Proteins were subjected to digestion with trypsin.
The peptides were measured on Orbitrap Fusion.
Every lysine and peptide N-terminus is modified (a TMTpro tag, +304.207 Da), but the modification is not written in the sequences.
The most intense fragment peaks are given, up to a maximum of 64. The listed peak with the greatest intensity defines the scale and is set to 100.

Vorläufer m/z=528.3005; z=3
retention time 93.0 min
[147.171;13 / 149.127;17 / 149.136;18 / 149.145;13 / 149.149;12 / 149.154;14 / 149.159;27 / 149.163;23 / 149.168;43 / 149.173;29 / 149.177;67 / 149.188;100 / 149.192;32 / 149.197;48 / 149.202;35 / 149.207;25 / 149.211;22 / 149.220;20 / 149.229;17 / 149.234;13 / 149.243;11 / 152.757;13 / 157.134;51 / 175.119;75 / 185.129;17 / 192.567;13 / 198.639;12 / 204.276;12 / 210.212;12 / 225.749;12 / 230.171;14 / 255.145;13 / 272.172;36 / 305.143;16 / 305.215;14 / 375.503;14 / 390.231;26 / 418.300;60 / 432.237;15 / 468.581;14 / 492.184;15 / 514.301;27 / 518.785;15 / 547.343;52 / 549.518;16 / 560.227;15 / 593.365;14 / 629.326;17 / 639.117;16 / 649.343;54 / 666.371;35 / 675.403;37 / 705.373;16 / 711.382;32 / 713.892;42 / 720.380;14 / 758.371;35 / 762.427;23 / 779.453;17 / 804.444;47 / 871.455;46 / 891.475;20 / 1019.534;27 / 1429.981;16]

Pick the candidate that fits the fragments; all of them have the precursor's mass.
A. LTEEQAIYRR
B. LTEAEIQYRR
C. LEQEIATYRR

The answer is C. The number of matched b and y ions is 2 for A, 2 for B and 9 for C.

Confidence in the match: 99%
Fragment annotation:
  175.119 y(1)
  666.371 y(5)
  779.453 y(6)
  390.231 y(6)++
  518.785 y(8)++
  418.300 b(1)
  547.343 b(2)
  675.403 b(3)
  804.444 b(4)
  649.343 y(5)-NH3
  762.427 y(6)-NH3
  891.475 y(7)-NH3
  1019.534 y(8)-NH3
  305.215 intact tag